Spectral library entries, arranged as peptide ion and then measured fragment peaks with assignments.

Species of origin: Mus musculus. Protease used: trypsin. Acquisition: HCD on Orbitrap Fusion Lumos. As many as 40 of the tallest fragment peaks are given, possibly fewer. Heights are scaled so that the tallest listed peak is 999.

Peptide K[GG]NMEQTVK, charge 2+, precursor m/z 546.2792
m/z:115.050 y:95
m/z:129.102 y:762 ann:y1-H2O+
m/z:130.086 y:207 ann:y1-NH3+
m/z:141.102 y:195
m/z:147.112 y:530 ann:y1+
m/z:178.286 y:182
m/z:226.117 y:147
m/z:232.141 y:137
m/z:246.181 y:240 ann:y2+
m/z:323.135 y:104
m/z:340.161 y:138 ann:b2-NH3+
m/z:345.225 y:137
m/z:347.229 y:221 ann:y3+
m/z:357.188 y:125 ann:b2+
m/z:372.159 y:139
m/z:475.285 y:231 ann:y4+
m/z:480.745 y:96
m/z:488.224 y:98 ann:b3+
m/z:489.259 y:675
m/z:503.293 y:118
m/z:509.259 y:214
m/z:517.768 y:999
m/z:528.758 y:103
m/z:537.272 y:113 ann:p-H2O++
m/z:537.770 y:308 ann:p-NH3++
m/z:586.323 y:112 ann:y5-H2O+
m/z:604.328 y:320 ann:y5+
m/z:617.280 y:96 ann:b4+
m/z:735.372 y:889 ann:y6+
m/z:745.334 y:135 ann:b5+
m/z:809.385 y:107
m/z:849.416 y:743 ann:y7+
m/z:860.382 y:345
m/z:928.437 y:126 ann:b7-NH3+
m/z:946.438 y:122
m/z:977.505 y:213
ID confidence: 0.99

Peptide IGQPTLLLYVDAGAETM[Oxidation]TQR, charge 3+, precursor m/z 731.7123
m/z:175.118 y:112 ann:y1+
m/z:215.102 y:110 ann:internal-VD
m/z:235.144 y:124
m/z:249.159 y:87 ann:internal-LY-CO
m/z:277.154 y:90 ann:internal-LY
m/z:294.181 y:93 ann:internal-PTL-H2O
m/z:299.172 y:186 ann:b3+
m/z:312.191 y:133 ann:internal-PTL
m/z:378.165 y:230 ann:internal-YVD
m/z:404.226 y:187 ann:y3+
m/z:425.276 y:272 ann:internal-PTLL
m/z:491.248 y:103 ann:internal-LYVD
m/z:538.360 y:262 ann:internal-PTLLL
m/z:551.259 y:147 ann:y4+
m/z:588.312 y:211 ann:y5-CH4SO+
m/z:610.356 y:267 ann:b6+
m/z:651.441 y:92
m/z:652.305 y:506 ann:y5+
m/z:701.420 y:155 ann:internal-PTLLLY
m/z:706.422 y:84 ann:b7-NH3+
m/z:717.352 y:294 ann:y6-CH4SO+
m/z:723.442 y:474 ann:b7+
m/z:763.342 y:80 ann:y6-H2O+
m/z:781.353 y:639 ann:y6+
m/z:788.391 y:177 ann:y7-CH4SO+
m/z:836.519 y:539 ann:b8+
m/z:845.410 y:577 ann:y8-CH4SO+
m/z:852.385 y:305 ann:y7+
m/z:864.496 y:94
m/z:886.498 y:81
m/z:909.410 y:999 ann:y8+
m/z:915.513 y:87
m/z:916.455 y:226
m/z:980.448 y:345 ann:y9+
m/z:999.586 y:298 ann:b9+
m/z:1031.474 y:419 ann:y10-CH4SO+
m/z:1095.474 y:728 ann:y10+
m/z:1130.547 y:124 ann:y11-CH4SO+
m/z:1194.537 y:243 ann:y11+
m/z:1357.596 y:131 ann:y12+
ID confidence: 0.99

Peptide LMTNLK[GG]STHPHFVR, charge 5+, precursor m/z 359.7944
m/z:160.079 y:102
m/z:169.134 y:336
m/z:175.118 y:155 ann:y1+
m/z:200.139 y:80
m/z:205.100 y:50
m/z:216.097 y:134 ann:internal-TN
m/z:217.136 y:203 ann:a2+
m/z:234.177 y:44
m/z:235.119 y:153 ann:internal-HP
m/z:239.113 y:50 ann:internal-TH
m/z:245.131 y:65 ann:b2+
m/z:274.187 y:95 ann:y2+
m/z:279.661 y:177 ann:y4++
m/z:284.683 y:46
m/z:290.123 y:45
m/z:308.136 y:50 ann:internal-STH-H2O
m/z:326.145 y:76 ann:internal-STH
m/z:327.213 y:83
m/z:328.186 y:354 ann:y5++
m/z:329.129 y:50
m/z:329.184 y:69 ann:internal-TNL
m/z:334.727 y:98
m/z:387.710 y:72
m/z:389.214 y:117
m/z:396.715 y:98 ann:y6++
m/z:421.256 y:311 ann:y3+
m/z:434.778 y:119
m/z:490.263 y:76
m/z:490.756 y:275 ann:y8++
m/z:554.801 y:62
m/z:558.315 y:245 ann:y4+
m/z:583.315 y:192
m/z:611.827 y:97 ann:y9++
m/z:639.853 y:48
m/z:640.357 y:54
m/z:655.241 y:45
m/z:655.367 y:999 ann:y5+
m/z:792.421 y:96 ann:y6+
m/z:893.472 y:49 ann:y7+
m/z:980.507 y:121 ann:y8+
ID confidence: 0.99

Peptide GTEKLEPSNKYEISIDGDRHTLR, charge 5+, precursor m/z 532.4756
m/z:171.149 y:177
m/z:173.128 y:107
m/z:175.118 y:171 ann:y1+
m/z:199.143 y:111
m/z:240.133 y:124
m/z:340.160 y:370
m/z:341.710 y:166 ann:y5++
m/z:368.156 y:200
m/z:427.734 y:573 ann:y7++
m/z:485.247 y:999 ann:y8++
m/z:501.262 y:340
m/z:501.509 y:196
m/z:529.290 y:233
m/z:541.788 y:510 ann:y9++
m/z:543.307 y:115
m/z:549.305 y:141
m/z:585.304 y:828 ann:y10++
m/z:585.806 y:946 ann:y10++ 13C
m/z:608.809 y:265
m/z:609.059 y:246
m/z:609.310 y:337
m/z:621.575 y:163
m/z:621.822 y:219
m/z:635.661 y:353
m/z:641.843 y:180 ann:y11++
m/z:642.349 y:185 ann:y11++ 13C
m/z:658.341 y:527 ann:b6+
m/z:662.330 y:120
m/z:667.686 y:278
m/z:668.013 y:932
m/z:673.846 y:380
m/z:688.842 y:230 ann:b12++
m/z:689.341 y:332 ann:b12++ 13C
m/z:706.367 y:209 ann:y12++
m/z:706.867 y:275 ann:y12++ 13C
m/z:719.338 y:138 ann:internal-PSNKYE
m/z:745.886 y:113
m/z:787.903 y:180 ann:y13++
m/z:788.400 y:552
m/z:909.470 y:133
ID confidence: 0.99

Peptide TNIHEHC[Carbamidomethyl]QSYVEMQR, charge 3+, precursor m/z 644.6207
m/z:178.285 y:217
m/z:216.097 y:521 ann:b2+
m/z:267.109 y:193 ann:internal-HE
m/z:432.696 y:180
m/z:434.217 y:313 ann:y3+
m/z:455.203 y:142
m/z:465.214 y:198
m/z:466.242 y:170 ann:b4+
m/z:510.720 y:249 ann:b8++
m/z:545.234 y:414 ann:b9-H2O++
m/z:545.729 y:226
m/z:554.236 y:359 ann:b9++
m/z:563.259 y:708 ann:y4+
m/z:635.768 y:178 ann:b10++
m/z:638.950 y:216 ann:p-NH3+++
m/z:662.326 y:848 ann:y5+
m/z:669.290 y:169 ann:y10++
m/z:732.344 y:256 ann:b6+
m/z:802.343 y:562 ann:y12++
m/z:825.391 y:604 ann:y6+
m/z:827.383 y:198
m/z:858.880 y:358 ann:y13++
m/z:859.894 y:205
m/z:891.430 y:207
m/z:912.423 y:999 ann:y7+
m/z:921.388 y:264
m/z:1040.481 y:275 ann:y8+
m/z:1200.507 y:228 ann:y9+
ID confidence: 0.99

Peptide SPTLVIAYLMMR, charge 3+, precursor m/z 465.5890
m/z:129.102 y:42
m/z:136.075 y:636 ann:imm. Y
m/z:136.087 y:39
m/z:157.133 y:73
m/z:158.092 y:42 ann:y1-NH3+
m/z:175.118 y:205 ann:y1+
m/z:207.112 y:74
m/z:239.174 y:55
m/z:249.159 y:112 ann:internal-YL-CO
m/z:260.195 y:38
m/z:268.129 y:79 ann:b3-H2O+
m/z:277.153 y:46 ann:internal-YL
m/z:286.140 y:68 ann:b3+
m/z:289.133 y:103 ann:y2-NH3+
m/z:294.181 y:61 ann:internal-PTL-H2O
m/z:306.159 y:221 ann:y2+
m/z:312.190 y:59 ann:internal-PTL
m/z:371.230 y:57 ann:a4+
m/z:381.213 y:135 ann:b4-H2O+
m/z:399.221 y:221 ann:b4+
m/z:411.261 y:91 ann:internal-PTLV
m/z:420.175 y:70 ann:y3-NH3+
m/z:437.199 y:999 ann:y3+
m/z:437.254 y:64
m/z:470.294 y:103 ann:a5+
m/z:480.280 y:113 ann:b5-H2O+
m/z:485.309 y:51
m/z:498.291 y:421 ann:b5+
m/z:524.331 y:43
m/z:550.281 y:798 ann:y4+
m/z:552.282 y:61
m/z:569.326 y:87
m/z:583.374 y:43
m/z:593.366 y:60 ann:b6-H2O+
m/z:611.372 y:198 ann:b6+
m/z:664.403 y:63 ann:b7-H2O+
m/z:682.412 y:155 ann:b7+
m/z:713.347 y:521 ann:y5+
m/z:784.380 y:335 ann:y6+
m/z:897.466 y:56 ann:y7+
ID confidence: 0.99